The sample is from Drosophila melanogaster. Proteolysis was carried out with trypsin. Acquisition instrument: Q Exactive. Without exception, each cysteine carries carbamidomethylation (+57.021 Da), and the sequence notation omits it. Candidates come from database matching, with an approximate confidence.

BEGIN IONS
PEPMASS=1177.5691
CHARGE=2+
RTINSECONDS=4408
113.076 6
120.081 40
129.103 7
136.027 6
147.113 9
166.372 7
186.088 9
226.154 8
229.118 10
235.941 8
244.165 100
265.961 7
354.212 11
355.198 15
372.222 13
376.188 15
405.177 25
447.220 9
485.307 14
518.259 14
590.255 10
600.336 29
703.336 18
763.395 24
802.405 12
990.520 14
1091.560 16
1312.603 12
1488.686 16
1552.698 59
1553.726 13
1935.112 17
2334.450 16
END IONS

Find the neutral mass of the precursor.
Computed: 2353.124 Da. Method: (m/z − 1.00728) × 2.

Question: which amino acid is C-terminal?
K = lysine.

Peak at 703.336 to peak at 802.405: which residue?
Here the gap is 99.069, a match for valine (V) with its residue mass of 99.068.

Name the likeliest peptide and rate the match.
LDFAAGQVGEM(ox)QTNLYDLQPK 0.99

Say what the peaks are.
F immonium = 120.081, y1-H2O = 129.103, y1 = 147.113, internal-GQ = 186.088, y2-H2O = 226.154, b2 = 229.118, y2 = 244.165, y3-H2O = 354.212, y3-NH3 = 355.198, y3 = 372.222, b3 = 376.188, internal-DFAA = 405.177, b4 = 447.220, y4 = 485.307, b5 = 518.259, y5 = 600.336, b7 = 703.336, y6 = 763.395, b8 = 802.405, y8 = 990.520, y9 = 1091.560

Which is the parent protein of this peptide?
Dynein, axonemal, heavy chain 3, isoform D (Dnah3, Q9VZ77), residues 2938 to 2958.

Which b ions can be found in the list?
b2, b3, b4, b5, b7 and b8.